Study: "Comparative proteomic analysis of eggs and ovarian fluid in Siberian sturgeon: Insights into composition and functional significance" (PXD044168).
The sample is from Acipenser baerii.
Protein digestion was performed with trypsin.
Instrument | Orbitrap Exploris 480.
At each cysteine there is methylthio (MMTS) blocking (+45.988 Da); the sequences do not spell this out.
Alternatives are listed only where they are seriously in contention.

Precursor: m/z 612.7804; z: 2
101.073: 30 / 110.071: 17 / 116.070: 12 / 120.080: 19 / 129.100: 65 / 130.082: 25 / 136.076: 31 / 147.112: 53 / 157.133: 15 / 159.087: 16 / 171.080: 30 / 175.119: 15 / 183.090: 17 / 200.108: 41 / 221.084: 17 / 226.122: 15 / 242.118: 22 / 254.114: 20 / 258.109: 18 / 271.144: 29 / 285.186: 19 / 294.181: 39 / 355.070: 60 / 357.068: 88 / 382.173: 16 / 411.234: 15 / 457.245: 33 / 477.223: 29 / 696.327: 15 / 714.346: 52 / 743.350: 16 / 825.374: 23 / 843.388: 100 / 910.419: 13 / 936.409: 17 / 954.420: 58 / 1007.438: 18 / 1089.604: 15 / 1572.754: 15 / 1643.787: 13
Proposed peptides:
1. (pyro)-QAAQEEQYFK [almost certain]
Cleavages seen: 6 of 9
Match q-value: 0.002
Observed mass: 1223.546 Da
Residues the ladder does not order: Q1-A3, E6-Q7
Ions assigned:
y_6	843.39
y_7-NH3	954.42
y_1	147.11
y_5	714.35
y_2	294.18
y_3	457.25
immonium Y	136.08
y_7-H2O(2+)	477.22
y_6-H2O	825.37
b_3	254.11
immonium F	120.08
int(QE)	258.11
b_4	382.17
a_3	226.12